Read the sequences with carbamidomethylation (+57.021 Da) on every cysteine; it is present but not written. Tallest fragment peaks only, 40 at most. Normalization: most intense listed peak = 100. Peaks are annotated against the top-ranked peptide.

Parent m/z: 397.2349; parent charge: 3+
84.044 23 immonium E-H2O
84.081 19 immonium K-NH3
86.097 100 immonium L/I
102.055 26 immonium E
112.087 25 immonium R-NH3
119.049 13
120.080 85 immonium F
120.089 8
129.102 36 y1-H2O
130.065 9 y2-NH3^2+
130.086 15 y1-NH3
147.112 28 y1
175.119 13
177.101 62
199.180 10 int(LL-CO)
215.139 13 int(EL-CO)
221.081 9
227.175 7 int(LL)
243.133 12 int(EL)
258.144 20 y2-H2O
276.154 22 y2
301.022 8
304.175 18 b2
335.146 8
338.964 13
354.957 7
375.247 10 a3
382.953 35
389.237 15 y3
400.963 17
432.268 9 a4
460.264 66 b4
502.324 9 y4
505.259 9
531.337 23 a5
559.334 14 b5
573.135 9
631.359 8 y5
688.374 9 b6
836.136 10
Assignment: RFVGVELLEK 99%
Mass error: -3.2 ppm; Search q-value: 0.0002; Stretches of unproven order: R1-F2, V3-G4

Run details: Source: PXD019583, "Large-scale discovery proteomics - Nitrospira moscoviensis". The sample comes from Nitrospira moscoviensis. Recorded for this sample: run type: fraction series; strain: M-1; genome: NZ_CP011801.1; material: cells; medium: NOB mineral salts medium with nitrite; setting: membrane bioreactor, steady state; extract: soluble protein fraction, high pH reversed-phase fractionated; fraction: high pH fraction 5. The enzyme used for digestion was trypsin. Instrument of acquisition: Q Exactive.